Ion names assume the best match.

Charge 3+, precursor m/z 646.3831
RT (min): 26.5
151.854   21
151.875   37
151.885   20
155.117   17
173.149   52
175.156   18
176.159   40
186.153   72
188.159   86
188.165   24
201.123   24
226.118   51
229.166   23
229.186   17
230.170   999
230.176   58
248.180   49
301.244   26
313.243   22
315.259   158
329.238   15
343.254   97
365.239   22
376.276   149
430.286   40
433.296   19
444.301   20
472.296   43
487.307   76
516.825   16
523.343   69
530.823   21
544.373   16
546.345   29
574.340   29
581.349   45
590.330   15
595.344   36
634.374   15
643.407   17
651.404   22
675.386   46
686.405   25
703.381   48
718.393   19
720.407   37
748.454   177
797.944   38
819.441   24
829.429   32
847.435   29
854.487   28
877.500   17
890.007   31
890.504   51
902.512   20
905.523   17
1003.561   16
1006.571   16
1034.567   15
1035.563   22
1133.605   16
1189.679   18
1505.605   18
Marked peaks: 376.28 y1 +K[TMT6plex], 523.34 y2 +F, 651.40 y3 +Q, 748.45 y4 +P, 877.50 y5 +E, 797.94 y10²⁺, 343.25 b1 +[TMT6plex]-I, 430.29 b2 +S, 487.31 b3 +G, 574.34 b4 +S, 703.38 b5 +E, 530.82 b6²⁺ +K[TMT6plex], 1189.68 b7 +E, 595.34 b7²⁺, 634.37 y3-NH3, 315.26 a1, 546.35 a4, 675.39 a5, 230.17 cleaved tag
Putative IDs:
* [TMT6plex]-ISGSEK[TMT6plex]EPQFK[TMT6plex] (99%)
PTMs: a TMT 6/10/11-plex tag on the N-terminus, a TMT 6/10/11-plex tag on K6 and a TMT 6/10/11-plex tag on K11; Molecular formula: C79[13C]12H148N17[15N]3O25; Backbone bonds with an ion: 10 of 10; Measured neutral mass: 1936.127 Da

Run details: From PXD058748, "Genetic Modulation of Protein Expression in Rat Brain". The analysed material came from Rattus norvegicus. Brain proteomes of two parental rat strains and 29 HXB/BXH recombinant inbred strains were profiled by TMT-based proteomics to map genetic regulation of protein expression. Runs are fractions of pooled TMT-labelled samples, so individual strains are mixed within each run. Sample conditions: material: whole brain. Enzyme: trypsin. Recorded with HCD fragmentation (instrument: Orbitrap Fusion).